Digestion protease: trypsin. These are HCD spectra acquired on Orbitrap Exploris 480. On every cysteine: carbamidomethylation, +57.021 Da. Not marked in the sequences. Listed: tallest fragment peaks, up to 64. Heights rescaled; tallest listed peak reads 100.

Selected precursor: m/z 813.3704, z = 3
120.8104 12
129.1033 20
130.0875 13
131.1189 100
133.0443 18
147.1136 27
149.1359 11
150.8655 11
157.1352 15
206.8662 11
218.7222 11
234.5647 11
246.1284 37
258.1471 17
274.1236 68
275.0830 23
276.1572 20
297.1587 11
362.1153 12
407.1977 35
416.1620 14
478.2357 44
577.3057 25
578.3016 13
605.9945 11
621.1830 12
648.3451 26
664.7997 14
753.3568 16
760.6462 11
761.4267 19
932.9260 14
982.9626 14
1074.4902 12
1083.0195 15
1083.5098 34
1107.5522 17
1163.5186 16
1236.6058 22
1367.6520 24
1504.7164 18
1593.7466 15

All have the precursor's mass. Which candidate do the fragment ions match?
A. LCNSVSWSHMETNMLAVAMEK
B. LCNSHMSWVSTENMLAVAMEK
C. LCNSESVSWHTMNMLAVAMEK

(A)
Matched b and y ions stand at 13 for A, 9 for B and 8 for C.

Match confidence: 99%
Peaks accounted for:
| m/z | ion |
|---|---|
| 147.11 | y1 |
| 276.16 | y2 |
| 407.20 | y3 |
| 478.24 | y4 |
| 577.31 | y5 |
| 648.35 | y6 |
| 761.43 | y7 |
| 1107.55 | y10 |
| 1236.61 | y11 |
| 1367.65 | y12 |
| 1504.72 | y13 |
| 932.93 | y16^2 |
| 274.12 | b2 |
| 129.10 | y1-H2O |
| 130.09 | y1-NH3 |
| 258.15 | y2-H2O |
| 1074.49 | y19-NH3^2 |
| 246.13 | a2 |
| 275.08 | int. CN |
| 362.12 | int. CNS |
| 133.04 | immonium C(cam) |